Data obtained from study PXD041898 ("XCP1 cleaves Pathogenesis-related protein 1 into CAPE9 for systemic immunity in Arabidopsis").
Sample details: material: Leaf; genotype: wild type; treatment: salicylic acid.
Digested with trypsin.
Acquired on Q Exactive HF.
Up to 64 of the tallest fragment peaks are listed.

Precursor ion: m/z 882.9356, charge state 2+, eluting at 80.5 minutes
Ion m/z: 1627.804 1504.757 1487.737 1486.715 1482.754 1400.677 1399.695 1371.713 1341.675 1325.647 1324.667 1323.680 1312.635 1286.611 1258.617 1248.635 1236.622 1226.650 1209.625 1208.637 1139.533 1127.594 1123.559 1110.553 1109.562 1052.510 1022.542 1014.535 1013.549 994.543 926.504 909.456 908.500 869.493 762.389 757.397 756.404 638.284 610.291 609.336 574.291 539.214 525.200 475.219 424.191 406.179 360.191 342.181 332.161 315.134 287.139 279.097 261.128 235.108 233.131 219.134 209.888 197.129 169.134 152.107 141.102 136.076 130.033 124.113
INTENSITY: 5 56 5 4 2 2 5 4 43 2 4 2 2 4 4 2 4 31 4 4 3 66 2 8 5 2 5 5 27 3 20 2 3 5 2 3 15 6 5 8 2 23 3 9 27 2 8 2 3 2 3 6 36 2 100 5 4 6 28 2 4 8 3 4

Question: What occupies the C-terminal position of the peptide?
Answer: Serine, S.

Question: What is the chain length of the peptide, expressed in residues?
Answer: Residues: 15.

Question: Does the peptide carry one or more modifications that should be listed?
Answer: Yes, namely oxidation on M1.

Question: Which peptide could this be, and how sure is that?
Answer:
#1 M(+15.99)IYDVNSGLFRSFLS: 99%

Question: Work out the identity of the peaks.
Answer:
- 136.08: Imm-Y
- 197.13: b2-CH4SO
- 219.13: y2
- 233.13: a2
- 235.11: int. SF
- 261.13: b2
- 279.10: int. YD
- 360.19: b3-CH4SO
- 406.18: b3-H2O
- 424.19: b3
- 475.22: b4-CH4SO
- 539.21: b4
- 574.29: b5-CH4SO
- 609.34: y5
- 610.29: a5
- 638.28: b5
- 756.40: y6
- 869.49: y7
- 908.50: y8-H2O
- 926.50: y8
- 1013.55: y9
- 1109.56: y10-H2O
- 1110.55: y10-NH3
- 1127.59: y10
- 1208.64: y11-H2O
- 1209.63: y11-NH3
- 1226.65: y11
- 1248.64: b11-CH4SO
- 1312.64: b11
- 1323.68: y12-H2O
- 1324.67: y12-NH3
- 1341.68: y12
- 1399.70: b12
- 1486.72: y13-H2O
- 1487.74: y13-NH3
- 1504.76: y13

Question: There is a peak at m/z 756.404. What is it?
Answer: You are looking at y6 at m/z 756.404, which corresponds to the last 6 residues (FRSFLS), charge 1+.